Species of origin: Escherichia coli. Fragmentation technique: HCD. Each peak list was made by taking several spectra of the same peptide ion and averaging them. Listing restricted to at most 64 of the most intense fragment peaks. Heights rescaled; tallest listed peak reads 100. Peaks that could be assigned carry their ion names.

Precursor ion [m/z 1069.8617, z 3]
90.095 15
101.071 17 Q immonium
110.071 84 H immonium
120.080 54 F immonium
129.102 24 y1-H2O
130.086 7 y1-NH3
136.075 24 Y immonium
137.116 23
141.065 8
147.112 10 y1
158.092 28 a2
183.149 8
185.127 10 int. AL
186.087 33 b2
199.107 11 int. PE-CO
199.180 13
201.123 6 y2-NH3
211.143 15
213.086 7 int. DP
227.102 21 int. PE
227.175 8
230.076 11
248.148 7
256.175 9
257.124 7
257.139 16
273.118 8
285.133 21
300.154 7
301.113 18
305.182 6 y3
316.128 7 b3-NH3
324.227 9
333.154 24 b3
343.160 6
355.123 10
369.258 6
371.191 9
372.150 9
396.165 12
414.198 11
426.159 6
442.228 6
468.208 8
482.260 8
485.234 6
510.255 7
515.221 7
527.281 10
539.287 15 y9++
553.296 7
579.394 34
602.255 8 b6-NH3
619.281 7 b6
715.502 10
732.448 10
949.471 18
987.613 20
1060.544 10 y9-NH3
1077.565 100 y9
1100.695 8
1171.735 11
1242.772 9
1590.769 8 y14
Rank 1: NAFSQALKNYLTEHPEATDPRDYLQSAK - 90%
Modifications: none; Chemical formula: C141H215N39O47; Calculated monoisotopic mass: 3206.5633 Da; From protein: D-tagatose-1,6-bisphosphate aldolase subunit GatY (gatY, P0C8J6); Residues: 237-264; Stretches of unproven order: N1-A2, S4-A6, L7-H14, P15-D19, P20-Q25, S26-A27